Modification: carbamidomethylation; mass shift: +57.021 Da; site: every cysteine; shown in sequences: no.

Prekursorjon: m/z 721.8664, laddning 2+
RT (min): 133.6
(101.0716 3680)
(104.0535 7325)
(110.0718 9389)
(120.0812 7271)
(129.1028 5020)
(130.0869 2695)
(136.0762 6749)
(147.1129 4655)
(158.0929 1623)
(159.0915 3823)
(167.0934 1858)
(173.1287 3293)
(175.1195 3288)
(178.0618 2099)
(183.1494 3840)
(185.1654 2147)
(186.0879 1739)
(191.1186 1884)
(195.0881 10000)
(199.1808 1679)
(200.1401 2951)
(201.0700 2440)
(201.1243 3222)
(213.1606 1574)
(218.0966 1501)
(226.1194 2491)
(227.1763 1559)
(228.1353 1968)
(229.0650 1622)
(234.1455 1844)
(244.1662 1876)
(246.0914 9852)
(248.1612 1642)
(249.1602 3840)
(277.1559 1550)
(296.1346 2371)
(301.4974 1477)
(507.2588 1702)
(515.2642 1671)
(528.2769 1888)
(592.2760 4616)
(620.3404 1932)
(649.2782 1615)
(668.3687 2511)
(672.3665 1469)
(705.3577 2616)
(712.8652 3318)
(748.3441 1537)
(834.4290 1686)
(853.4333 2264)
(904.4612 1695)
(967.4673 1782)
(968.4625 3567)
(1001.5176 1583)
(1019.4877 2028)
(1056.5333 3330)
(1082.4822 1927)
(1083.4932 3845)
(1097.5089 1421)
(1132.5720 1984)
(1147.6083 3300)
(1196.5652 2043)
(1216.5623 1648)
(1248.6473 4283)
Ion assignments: 147.1129 (y1 +K) | 234.1455 (y2 +S) | 507.2588 (y4 +SW) | 620.3404 (y5 +L) | 1147.6083 (y10) | 1248.6473 (y11 +T) | 195.0881 (b2 +GH) | 296.1346 (b3 +T) | 129.1028 (y1-H2O) | 130.0869 (y1-NH3) | 167.0934 (a2) | 712.8652 (precursor-H2O(2+)) | 110.0718 (immonium H) | 159.0915 (immonium W)
Best hit: GHTADLLDLSWSK
Match confidence: 99%
Molecular formula: C64H99N17O21
Theoretical neutral mass: 1441.7201 Da
Precursor error: -1.3 ppm
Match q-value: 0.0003
Observed mass: 1441.718 Da

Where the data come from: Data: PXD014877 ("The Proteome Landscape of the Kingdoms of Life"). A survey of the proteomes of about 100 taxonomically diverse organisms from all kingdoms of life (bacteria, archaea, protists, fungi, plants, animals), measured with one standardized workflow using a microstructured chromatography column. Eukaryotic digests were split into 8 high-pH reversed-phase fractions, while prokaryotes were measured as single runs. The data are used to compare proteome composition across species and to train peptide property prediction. Automated in-StageTip (PreOmics iST) lysis, reduction and alkylation at 95 °C, trypsin/LysC digestion; eukaryotic peptides fractionated into 8 high-pH reversed-phase fractions; nanoLC on uPAC micropillar columns, label-free DDA on Q Exactive HF-X. The sample: organism: Gallus gallus; fraction: high-pH fraction 7. enzyme=trypsin. Tandem mass spectra were obtained by HCD.